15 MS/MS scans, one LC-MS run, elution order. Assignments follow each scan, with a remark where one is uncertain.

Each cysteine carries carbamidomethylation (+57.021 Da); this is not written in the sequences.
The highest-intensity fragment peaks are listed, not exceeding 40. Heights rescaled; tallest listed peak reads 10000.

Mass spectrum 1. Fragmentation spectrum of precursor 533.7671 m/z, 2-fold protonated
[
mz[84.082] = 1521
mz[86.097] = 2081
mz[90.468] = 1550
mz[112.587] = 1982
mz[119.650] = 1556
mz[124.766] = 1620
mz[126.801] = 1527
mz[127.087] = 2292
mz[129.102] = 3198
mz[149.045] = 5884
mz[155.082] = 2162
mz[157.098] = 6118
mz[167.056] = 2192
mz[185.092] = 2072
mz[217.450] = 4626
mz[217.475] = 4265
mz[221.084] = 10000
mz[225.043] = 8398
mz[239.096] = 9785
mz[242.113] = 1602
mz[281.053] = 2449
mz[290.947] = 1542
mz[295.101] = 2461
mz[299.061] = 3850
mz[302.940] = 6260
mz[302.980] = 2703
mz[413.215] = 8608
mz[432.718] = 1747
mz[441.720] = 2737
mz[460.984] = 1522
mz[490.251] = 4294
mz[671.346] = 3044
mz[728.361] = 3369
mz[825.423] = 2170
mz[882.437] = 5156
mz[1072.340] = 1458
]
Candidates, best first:
* SPGPGPSQSPR 99%
Monoisotopic mass: 1065.5203 Da
What each peak is:
m/z 671.346: y6
m/z 728.361: y7
m/z 825.423: y8
m/z 413.215: y8^2
m/z 882.437: y9
m/z 441.720: y9^2
m/z 490.251: y10^2
m/z 185.092: b2
m/z 242.113: b3
m/z 432.718: y9-H2O^2
m/z 157.098: a2

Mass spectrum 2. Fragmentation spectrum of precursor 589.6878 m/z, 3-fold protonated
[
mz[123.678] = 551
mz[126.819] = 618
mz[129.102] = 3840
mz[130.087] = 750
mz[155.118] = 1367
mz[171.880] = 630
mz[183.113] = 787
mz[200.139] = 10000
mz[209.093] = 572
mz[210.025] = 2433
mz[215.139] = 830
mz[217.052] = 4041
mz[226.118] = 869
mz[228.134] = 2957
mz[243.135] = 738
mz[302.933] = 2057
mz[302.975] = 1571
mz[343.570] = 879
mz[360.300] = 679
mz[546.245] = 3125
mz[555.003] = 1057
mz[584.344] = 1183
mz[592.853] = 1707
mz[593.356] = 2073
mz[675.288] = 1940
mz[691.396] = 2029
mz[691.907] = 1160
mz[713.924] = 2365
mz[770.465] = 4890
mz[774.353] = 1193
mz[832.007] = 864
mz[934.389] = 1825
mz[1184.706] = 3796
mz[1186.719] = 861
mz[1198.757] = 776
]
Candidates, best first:
* NILNKPEVNQKLTKK 60%
What each peak is:
m/z 1184.706: y10
m/z 592.853: y10^2
m/z 713.924: y12^2
m/z 770.465: y13^2
m/z 228.134: b2
m/z 129.102: y1-H2O
m/z 130.087: y1-NH3
m/z 584.344: y10-NH3^2
m/z 200.139: a2
m/z 215.139: LT internal
m/z 593.356: y10^2+i
Apparently also in the isolation window: LECVEPNCR, charge 2, m/z 588.76; its peaks: b2 243.135, y4 546.245, y5 675.288, y6 774.353, y7 934.389

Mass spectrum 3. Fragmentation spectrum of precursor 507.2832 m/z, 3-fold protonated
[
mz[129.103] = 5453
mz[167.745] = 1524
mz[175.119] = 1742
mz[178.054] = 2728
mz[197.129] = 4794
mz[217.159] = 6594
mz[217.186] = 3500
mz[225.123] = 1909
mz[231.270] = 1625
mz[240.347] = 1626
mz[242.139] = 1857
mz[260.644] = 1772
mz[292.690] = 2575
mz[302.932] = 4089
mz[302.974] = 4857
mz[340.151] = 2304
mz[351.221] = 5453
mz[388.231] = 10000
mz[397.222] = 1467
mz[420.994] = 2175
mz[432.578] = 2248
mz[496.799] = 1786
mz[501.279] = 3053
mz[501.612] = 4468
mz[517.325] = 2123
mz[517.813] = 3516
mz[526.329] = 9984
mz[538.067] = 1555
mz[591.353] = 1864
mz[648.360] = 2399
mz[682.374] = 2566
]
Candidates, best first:
* [Gln->pyro-Glu]-QLDEPKLERRPR 90%
Monoisotopic mass: 1518.8267 Da
What each peak is:
m/z 175.119: y1
m/z 292.690: y4^2
m/z 526.329: y8^2
m/z 648.360: y10^2
m/z 432.578: y10^3
m/z 225.123: b2
m/z 340.151: b3
m/z 517.325: y8-H2O^2
m/z 517.813: y8-NH3^2
m/z 197.129: a2
m/z 501.279: parent-H2O^3
m/z 501.612: parent-NH3^3

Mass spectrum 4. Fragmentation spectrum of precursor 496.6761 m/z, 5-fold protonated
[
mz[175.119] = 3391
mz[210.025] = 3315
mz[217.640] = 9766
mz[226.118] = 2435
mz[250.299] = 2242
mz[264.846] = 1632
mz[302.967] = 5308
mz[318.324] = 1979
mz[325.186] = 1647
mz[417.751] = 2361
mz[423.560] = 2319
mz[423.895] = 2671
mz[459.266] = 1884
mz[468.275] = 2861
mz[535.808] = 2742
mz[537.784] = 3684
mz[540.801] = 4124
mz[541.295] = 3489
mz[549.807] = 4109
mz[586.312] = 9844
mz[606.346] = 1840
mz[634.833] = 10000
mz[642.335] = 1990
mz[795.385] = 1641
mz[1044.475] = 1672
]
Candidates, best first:
* GRPKAPQVYTIPPPKEQMAKDK 60%
What each peak is:
m/z 537.784: y9^2
m/z 586.312: y10^2
m/z 634.833: y11^2
m/z 423.560: y11^3
m/z 417.751: b8^2
m/z 549.807: b10^2
m/z 606.346: b11^2
m/z 540.801: b10-H2O^2
m/z 541.295: b10-NH3^2
m/z 226.118: PQ internal
m/z 325.186: PQV internal
m/z 423.895: y11^3+i

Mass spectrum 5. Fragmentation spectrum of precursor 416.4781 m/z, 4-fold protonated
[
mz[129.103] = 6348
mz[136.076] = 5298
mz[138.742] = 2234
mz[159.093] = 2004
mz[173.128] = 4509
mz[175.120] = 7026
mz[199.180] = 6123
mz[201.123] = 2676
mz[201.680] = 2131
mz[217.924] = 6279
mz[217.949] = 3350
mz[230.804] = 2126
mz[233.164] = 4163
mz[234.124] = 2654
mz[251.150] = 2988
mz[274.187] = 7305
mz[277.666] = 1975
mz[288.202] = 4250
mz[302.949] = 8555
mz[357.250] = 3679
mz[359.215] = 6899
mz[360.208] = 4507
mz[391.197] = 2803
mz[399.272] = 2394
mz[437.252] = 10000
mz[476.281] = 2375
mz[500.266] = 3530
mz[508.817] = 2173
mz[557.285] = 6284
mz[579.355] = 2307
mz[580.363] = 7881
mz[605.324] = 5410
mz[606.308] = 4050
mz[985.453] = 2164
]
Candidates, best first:
* KNSLRVEGDNIYVR 90%
Monoisotopic mass: 1661.8849 Da
What each peak is:
m/z 175.120: y1
m/z 274.187: y2
m/z 437.252: y3
m/z 500.266: b9^2
m/z 557.285: b10^2
m/z 391.197: NIY internal
m/z 136.076: imm Y

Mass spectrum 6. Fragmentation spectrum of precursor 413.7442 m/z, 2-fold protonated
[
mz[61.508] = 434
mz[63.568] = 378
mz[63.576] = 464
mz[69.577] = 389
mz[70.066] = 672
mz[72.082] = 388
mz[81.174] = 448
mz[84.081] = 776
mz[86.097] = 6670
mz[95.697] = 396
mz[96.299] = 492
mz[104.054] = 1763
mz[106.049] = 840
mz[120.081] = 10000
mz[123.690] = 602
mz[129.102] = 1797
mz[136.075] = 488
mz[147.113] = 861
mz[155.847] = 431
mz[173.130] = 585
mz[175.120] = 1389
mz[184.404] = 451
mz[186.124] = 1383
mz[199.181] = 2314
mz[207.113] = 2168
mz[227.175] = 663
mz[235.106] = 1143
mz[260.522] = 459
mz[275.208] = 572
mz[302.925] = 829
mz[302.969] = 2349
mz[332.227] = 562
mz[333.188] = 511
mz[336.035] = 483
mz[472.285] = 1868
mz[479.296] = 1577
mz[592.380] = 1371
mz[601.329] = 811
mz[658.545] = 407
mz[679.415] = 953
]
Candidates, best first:
* FSLFGKK 99%
Monoisotopic mass: 825.4749 Da
What each peak is:
m/z 147.113: y1
m/z 275.208: y2
m/z 332.227: y3
m/z 479.296: y4
m/z 592.380: y5
m/z 679.415: y6
m/z 235.106: b2
m/z 129.102: y1-H2O
m/z 207.113: a2
m/z 186.124: GK internal
m/z 84.081: imm K-NH3
m/z 86.097: imm L/I
m/z 120.081: imm F

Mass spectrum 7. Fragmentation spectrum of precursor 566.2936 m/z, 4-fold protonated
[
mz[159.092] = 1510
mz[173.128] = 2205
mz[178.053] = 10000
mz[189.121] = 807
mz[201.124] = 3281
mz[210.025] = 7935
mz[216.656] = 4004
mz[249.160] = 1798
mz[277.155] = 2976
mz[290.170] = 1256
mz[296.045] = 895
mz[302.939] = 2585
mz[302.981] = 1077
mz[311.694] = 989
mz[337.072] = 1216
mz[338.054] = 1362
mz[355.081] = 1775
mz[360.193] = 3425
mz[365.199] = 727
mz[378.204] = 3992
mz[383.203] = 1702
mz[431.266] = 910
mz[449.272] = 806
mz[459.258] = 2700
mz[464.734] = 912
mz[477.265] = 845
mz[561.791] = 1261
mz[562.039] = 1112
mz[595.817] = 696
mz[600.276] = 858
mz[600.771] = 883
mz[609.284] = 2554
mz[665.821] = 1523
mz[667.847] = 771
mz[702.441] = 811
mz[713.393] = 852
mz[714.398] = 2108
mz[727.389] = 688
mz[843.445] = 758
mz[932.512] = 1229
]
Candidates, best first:
* HRKEVDYSDSLTEKQWLK 90%
Monoisotopic mass: 2261.1440 Da
What each peak is:
m/z 702.441: y5
m/z 932.512: y7
m/z 667.847: y11^2
m/z 383.203: b6^2
m/z 464.734: b7^2
m/z 609.284: b10^2
m/z 665.821: b11^2
m/z 600.276: b10-H2O^2
m/z 600.771: b10-NH3^2
m/z 561.791: parent-H2O^4
m/z 562.039: parent-NH3^4
m/z 159.092: imm W

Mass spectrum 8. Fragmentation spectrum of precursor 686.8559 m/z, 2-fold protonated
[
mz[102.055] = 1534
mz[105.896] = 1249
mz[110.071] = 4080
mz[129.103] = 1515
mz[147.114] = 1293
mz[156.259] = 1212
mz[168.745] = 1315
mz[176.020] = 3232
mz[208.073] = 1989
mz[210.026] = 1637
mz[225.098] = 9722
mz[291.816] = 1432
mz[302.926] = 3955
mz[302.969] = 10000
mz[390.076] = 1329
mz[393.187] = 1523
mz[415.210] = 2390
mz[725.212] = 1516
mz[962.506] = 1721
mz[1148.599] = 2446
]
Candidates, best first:
* SHSVFSVTIHMK 90%
Monoisotopic mass: 1371.6969 Da
What each peak is:
m/z 147.114: y1
m/z 415.210: y3
m/z 962.506: y8
m/z 1148.599: y10
m/z 225.098: b2
m/z 129.103: y1-H2O
m/z 393.187: b4-H2O
m/z 110.071: imm H

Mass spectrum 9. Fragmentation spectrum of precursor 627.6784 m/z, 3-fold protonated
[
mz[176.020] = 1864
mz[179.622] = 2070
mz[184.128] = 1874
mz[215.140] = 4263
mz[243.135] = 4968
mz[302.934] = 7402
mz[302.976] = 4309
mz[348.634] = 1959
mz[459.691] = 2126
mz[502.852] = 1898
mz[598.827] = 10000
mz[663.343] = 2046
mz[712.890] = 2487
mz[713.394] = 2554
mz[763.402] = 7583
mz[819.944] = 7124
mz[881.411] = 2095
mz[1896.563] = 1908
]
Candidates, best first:
* IEITVEPSQRPGTAINR 90%
Monoisotopic mass: 1880.0116 Da
What each peak is:
m/z 598.827: y11^2
m/z 663.343: y12^2
m/z 712.890: y13^2
m/z 763.402: y14^2
m/z 819.944: y15^2
m/z 243.135: b2
m/z 215.140: a2
m/z 713.394: y13^2+i

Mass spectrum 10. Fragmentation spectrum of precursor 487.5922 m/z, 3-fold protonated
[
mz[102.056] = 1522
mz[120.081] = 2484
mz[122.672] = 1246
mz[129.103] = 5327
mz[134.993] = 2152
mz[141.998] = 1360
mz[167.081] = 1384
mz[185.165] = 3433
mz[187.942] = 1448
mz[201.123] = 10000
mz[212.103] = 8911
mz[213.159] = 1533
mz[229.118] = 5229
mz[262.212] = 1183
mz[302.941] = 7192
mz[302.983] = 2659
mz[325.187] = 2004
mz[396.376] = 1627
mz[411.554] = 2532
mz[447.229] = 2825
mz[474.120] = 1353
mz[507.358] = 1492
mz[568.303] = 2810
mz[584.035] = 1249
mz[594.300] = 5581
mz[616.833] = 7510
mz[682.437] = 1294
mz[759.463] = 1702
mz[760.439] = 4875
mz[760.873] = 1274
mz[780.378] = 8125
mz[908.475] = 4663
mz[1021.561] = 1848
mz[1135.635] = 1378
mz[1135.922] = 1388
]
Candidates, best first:
* VEPNIKWFGNTR 99%
Monoisotopic mass: 1459.7572 Da
What each peak is:
m/z 447.229: y4
m/z 594.300: y5
m/z 780.378: y6
m/z 908.475: y7
m/z 1021.561: y8
m/z 568.303: y9^2
m/z 616.833: y10^2
m/z 411.554: y10^3
m/z 229.118: b2
m/z 201.123: a2
m/z 212.103: PN internal
m/z 325.187: PNI internal
m/z 102.056: imm E
m/z 120.081: imm F

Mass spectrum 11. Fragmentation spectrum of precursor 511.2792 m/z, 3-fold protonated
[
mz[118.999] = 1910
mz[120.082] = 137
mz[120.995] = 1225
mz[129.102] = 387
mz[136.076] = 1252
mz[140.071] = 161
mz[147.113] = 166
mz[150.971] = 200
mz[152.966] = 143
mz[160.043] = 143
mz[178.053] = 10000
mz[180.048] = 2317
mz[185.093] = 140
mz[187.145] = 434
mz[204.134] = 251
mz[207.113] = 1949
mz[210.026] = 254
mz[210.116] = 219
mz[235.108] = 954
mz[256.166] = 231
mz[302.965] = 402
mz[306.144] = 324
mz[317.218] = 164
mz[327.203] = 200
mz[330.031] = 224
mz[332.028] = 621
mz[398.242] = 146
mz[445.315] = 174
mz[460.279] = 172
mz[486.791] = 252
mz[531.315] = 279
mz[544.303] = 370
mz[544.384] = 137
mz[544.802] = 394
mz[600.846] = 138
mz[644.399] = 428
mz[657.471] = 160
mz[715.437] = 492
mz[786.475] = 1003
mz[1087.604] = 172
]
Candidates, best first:
* ETTIDGEELVKIGK 90%
Monoisotopic mass: 1530.8141 Da
What each peak is:
m/z 147.113: y1
m/z 204.134: y2
m/z 317.218: y3
m/z 445.315: y4
m/z 544.384: y5
m/z 657.471: y6
m/z 486.791: y9^2
m/z 1087.604: y10
m/z 544.303: y10^2
m/z 600.846: y11^2
m/z 129.102: y1-H2O
m/z 544.802: y10^2+i

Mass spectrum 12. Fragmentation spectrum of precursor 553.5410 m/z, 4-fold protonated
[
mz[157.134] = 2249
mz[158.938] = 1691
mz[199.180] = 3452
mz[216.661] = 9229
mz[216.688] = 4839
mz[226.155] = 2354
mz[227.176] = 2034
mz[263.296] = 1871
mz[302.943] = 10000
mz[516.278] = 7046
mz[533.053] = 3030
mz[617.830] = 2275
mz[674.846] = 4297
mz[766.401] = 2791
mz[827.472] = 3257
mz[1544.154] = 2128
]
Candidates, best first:
* IIDKNGIHDLDNISFPKQGS 60%
What each peak is:
m/z 516.278: y5
m/z 227.176: b2
m/z 617.830: b11^2
m/z 674.846: b12^2
m/z 766.401: b14-NH3^2
m/z 199.180: a2

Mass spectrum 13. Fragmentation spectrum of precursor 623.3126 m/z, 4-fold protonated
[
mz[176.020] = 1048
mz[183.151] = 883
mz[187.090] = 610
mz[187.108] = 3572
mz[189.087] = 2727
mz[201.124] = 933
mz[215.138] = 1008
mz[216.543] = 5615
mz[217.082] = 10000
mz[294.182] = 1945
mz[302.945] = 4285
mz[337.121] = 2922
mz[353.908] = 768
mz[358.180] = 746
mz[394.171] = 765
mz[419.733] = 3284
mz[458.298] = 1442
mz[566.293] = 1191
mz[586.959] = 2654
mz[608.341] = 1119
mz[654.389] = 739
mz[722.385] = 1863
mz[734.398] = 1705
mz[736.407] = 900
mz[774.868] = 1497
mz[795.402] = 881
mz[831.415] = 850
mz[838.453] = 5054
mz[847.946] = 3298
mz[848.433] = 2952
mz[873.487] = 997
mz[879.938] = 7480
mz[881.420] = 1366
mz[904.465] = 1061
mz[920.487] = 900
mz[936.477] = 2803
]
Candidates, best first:
* STSTLEIQPSRASPTSDIESVER 60%
What each peak is:
m/z 586.959: y16^3
m/z 189.087: b2
m/z 879.938: b17^2
m/z 936.477: b18^2
m/z 358.180: y6-NH3^2

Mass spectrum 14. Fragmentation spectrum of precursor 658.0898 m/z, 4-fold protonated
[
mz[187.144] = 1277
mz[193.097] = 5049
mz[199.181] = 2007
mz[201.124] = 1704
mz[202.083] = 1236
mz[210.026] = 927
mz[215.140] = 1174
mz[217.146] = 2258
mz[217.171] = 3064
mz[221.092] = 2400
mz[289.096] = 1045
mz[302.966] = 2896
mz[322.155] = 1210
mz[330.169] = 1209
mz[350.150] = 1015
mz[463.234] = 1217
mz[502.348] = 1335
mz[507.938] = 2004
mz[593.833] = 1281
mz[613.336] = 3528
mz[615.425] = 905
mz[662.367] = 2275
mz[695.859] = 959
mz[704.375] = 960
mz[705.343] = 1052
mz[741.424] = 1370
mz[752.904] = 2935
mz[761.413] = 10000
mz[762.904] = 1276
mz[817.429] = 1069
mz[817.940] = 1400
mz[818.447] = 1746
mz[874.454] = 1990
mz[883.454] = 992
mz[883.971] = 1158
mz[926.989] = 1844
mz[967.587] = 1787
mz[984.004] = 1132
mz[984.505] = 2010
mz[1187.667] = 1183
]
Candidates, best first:
* GYLTDLNSMIPTHGGDINDIKKAR 90%
Monoisotopic mass: 2628.3330 Da
What each peak is:
m/z 502.348: y4
m/z 615.425: y5
m/z 593.833: y11^2
m/z 662.367: y12^2
m/z 761.413: y14^2
m/z 507.938: y14^3
m/z 817.940: y15^2
m/z 926.989: y17^2
m/z 984.004: y18^2
m/z 221.092: b2
m/z 704.375: y13-NH3^2
m/z 752.904: y14-NH3^2
m/z 874.454: y16-H2O^2
m/z 193.097: a2
m/z 187.144: LT-CO internal
m/z 202.083: NS internal
m/z 215.140: LT internal
m/z 818.447: y15^2+i
m/z 984.505: y18^2+i

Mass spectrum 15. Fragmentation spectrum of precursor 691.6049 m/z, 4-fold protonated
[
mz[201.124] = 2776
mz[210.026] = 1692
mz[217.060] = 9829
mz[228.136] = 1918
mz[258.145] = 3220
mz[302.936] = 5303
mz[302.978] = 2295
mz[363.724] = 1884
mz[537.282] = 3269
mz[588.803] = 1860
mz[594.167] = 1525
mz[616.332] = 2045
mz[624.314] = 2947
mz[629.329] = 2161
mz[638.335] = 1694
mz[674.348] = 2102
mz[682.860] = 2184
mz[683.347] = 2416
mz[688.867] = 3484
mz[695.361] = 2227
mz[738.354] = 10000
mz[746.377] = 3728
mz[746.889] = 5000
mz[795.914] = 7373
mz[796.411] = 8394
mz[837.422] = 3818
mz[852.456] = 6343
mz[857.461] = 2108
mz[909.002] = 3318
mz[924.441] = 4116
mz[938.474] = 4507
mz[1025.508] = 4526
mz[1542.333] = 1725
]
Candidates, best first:
* RKELGAMAFSTTAINFSTVNSSAGFR 90%
Monoisotopic mass: 2762.3810 Da
What each peak is:
m/z 537.282: y5
m/z 624.314: y6
m/z 738.354: y7
m/z 837.422: y8
m/z 938.474: y9
m/z 1025.508: y10
m/z 857.461: b8
m/z 682.860: b13^2
m/z 796.411: b15^2
m/z 638.335: b12-H2O^2
m/z 674.348: b13-NH3^2

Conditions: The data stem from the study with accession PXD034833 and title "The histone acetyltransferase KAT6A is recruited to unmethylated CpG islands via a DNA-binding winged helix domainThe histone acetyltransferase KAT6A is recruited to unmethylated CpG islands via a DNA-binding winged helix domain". Taxon: Homo sapiens. Affinity purification–mass spectrometry to identify interaction partners of the histone acetyltransferase KAT6A. FLAG-HA-tagged wild-type KAT6A, a winged helix WH1 KQ-AA DNA-binding mutant and a FLAG-HA-GFP control were stably expressed in HEK293 cells and immunoprecipitated, in biological triplicates. The sample: strain: HEK293; material: cells; extract: FLAG immunoprecipitation. Digestion was done with trypsin. Tandem mass spectra were obtained on Q Exactive HF by means of HCD fragmentation.